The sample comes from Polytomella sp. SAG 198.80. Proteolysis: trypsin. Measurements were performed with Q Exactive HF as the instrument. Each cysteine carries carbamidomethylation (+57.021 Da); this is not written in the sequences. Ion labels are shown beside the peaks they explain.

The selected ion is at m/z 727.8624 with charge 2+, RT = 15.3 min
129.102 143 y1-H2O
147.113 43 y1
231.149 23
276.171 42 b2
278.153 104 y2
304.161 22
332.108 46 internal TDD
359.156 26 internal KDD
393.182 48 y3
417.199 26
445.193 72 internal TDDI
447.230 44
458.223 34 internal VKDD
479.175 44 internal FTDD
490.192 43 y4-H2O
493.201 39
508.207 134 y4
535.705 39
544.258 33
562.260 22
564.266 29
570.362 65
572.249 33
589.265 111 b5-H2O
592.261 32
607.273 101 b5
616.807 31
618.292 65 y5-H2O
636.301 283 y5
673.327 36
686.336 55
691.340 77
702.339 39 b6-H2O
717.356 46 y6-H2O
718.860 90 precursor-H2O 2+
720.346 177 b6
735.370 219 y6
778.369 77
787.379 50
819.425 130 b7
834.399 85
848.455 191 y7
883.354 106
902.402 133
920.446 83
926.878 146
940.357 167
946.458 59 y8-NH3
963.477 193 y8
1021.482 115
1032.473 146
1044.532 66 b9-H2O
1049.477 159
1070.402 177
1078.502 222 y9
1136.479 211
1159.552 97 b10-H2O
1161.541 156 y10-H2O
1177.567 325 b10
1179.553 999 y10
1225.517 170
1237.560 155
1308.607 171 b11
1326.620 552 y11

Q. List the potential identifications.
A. KFTDDIVKDDMK
Est. probability: 99%

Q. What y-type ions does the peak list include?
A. y1, y2, y3, y4, y5, y6, y7, y8, y9, y10 and y11.